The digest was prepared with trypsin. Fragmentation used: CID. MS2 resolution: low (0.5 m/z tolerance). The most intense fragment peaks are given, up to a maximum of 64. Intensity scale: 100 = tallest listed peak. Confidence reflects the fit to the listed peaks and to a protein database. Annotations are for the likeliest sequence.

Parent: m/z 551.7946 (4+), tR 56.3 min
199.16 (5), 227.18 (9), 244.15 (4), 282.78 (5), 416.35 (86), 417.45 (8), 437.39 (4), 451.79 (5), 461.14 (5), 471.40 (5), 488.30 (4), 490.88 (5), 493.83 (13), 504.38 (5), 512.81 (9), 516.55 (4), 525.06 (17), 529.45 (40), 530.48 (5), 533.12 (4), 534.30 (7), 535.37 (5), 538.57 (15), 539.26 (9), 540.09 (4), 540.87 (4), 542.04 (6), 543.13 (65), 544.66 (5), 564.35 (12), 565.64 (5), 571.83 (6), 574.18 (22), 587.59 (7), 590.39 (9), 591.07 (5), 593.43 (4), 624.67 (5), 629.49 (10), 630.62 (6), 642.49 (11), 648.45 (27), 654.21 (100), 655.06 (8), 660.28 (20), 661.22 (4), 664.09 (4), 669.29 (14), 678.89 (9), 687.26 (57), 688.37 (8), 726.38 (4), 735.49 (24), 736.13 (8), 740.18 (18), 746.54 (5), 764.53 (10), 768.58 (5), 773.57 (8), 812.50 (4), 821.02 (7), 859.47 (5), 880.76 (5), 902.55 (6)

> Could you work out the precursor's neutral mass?
It is 2203.149 Da, since (m/z − 1.00728) × 4 gives that value.

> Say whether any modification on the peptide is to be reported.
No modification to report.

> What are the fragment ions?
ion	m/z
a(2)	199.16
b(2)	227.18
y(13)^3	493.83
y(14)^3	512.81
y(9)^2	525.06
y(4)	564.35
y(10)^2	590.39
y(19)-H2O^3	654.21
y(19)^3 or y(5)-NH3	660.28
b(7)	669.29
b(8)	726.38
y(13)^2	740.18
b(16)^2	764.53
y(14)^2	768.58
b(17)^2	821.02
y(7)-H2O	902.55

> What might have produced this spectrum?
IIAEGANGPTTMGADKIFLER
ID confidence: probable, 90%
Competing matches: none

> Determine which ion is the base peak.
Peak m/z 654.21 -> y(19)-H2O^3: the last 19 residues (AEGANGPTTMGADKIFLER), charge 3+ after loss of water.

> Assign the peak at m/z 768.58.
m/z: 768.58 | Ion: y(14)^2 | Description: the last 14 residues (GPTTMGADKIFLER), charge 2+

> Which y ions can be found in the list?
y4, y9, y10, y13 and y14.